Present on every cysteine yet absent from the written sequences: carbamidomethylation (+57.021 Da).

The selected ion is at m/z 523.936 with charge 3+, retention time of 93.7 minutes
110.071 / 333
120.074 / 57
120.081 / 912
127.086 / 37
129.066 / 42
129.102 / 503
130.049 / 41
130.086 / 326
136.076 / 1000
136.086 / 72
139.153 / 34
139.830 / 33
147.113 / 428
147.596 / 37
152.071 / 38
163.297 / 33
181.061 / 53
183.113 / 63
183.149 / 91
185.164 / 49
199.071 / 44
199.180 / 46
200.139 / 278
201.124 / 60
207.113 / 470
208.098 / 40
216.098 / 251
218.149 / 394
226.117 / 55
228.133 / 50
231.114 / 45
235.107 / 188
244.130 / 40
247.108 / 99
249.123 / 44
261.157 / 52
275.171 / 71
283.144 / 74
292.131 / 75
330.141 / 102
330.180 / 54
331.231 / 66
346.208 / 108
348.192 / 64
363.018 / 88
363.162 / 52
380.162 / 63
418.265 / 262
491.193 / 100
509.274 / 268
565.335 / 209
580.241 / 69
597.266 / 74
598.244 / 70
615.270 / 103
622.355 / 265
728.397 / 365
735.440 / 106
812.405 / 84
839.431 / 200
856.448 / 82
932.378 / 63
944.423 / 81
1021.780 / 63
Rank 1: SQNIDGVQYFSLAK
Match probability: 99%
Modifications: none; Formula: C70H108N18O23; Matched intensity: 69%; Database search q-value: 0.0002; Residues the ladder does not order: S1-Q2, I4-G6
Interpreted peaks: 147.11 -> y1 +K, 218.15 -> y2 +A, 331.23 -> y3 +L, 418.27 -> y4 +S, 565.34 -> y5 +F, 728.40 -> y6 +Y, 856.45 -> y7 +Q, 216.10 -> b2 +SQ, 330.14 -> b3 +N, 615.27 -> b6 +IDG, 129.10 -> y1-H2O, 130.09 -> y1-NH3, 200.14 -> y2-H2O, 201.12 -> y2-NH3, 839.43 -> y7-NH3, 199.07 -> b2-NH3, 597.27 -> b6-H2O, 598.24 -> b6-NH3, 207.11 -> internal FS-CO, 228.13 -> internal NI, 235.11 -> internal FS, 292.13 -> internal QY, 330.18 -> internal FSL-H2O, 348.19 -> internal FSL, 120.08 -> immonium F, 136.08 -> immonium Y

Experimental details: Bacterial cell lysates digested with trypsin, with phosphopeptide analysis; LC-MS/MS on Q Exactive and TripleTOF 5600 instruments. Sample details: organism: Helicobacter pylori. The sample was digested using trypsin.